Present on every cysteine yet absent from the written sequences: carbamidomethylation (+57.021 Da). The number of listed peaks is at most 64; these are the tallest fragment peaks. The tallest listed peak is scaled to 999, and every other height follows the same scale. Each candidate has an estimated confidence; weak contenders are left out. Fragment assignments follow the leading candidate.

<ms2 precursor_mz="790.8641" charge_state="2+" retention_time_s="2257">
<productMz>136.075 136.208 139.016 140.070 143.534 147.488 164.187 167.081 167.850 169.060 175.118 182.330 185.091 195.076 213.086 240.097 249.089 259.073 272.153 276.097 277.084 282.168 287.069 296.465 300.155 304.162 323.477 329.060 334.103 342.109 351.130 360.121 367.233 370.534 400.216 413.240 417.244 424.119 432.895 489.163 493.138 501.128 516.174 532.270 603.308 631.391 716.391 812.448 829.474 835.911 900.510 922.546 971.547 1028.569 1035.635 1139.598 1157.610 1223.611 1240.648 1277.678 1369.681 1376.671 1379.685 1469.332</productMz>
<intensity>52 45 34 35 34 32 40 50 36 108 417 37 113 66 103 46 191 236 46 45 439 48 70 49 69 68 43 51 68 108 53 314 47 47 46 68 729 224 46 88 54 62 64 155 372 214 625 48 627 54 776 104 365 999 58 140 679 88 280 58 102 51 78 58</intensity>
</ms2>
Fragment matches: y1 +R at 175.12 | y2 +E at 304.16 | y3 +L at 417.24 | y4 +D at 532.27 | y5 +A at 603.31 | y6 +L at 716.39 | y7 +L at 829.47 | y8 +A at 900.51 | y9 +A at 971.55 | y10 +G at 1028.57 | y11 +E at 1157.61 | b2 +M[Oxidation]E at 277.08 | b3 +M[Oxidation] at 424.12 | y3-NH3 at 400.22 | y7-NH3 at 812.45 | y11-H2O at 1139.60 | y12-CH4SO at 1240.65 | y13-CH4SO at 1369.68 | b2-CH4SO at 213.09 | b2-H2O at 259.07 | b3-CH4SO at 360.12 | b4-CH4SO at 489.16 | a2 at 249.09 | int LAD at 300.16 | int M[Oxidation]EG at 334.10 | int LLAD at 413.24
Plausible peptides:
#1 M[Oxidation]EM[Oxidation]EGAALLADLER (confidence 99%)
Modifications: oxidation on M1 and oxidation on M3
Intensity explained: 78%
Bonds covered: 12 of 13
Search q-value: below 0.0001
Source protein: SprD (sprD, A1E5U4)
Residues: 1427-1440
Protein's organism: Flavobacterium johnsoniae
Observed mass: 1579.714 Da
Order not fixed by the main ion series: M1-E2

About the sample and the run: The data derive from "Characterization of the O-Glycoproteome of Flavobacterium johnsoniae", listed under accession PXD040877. The sample originates from Flavobacterium johnsoniae UW101. Sample details: strain: UW101; material: soluble fraction; extract: SDS-PAGE gel bands, trypsin digest. The digest was prepared with trypsin. MS/MS acquired on Orbitrap Fusion Lumos.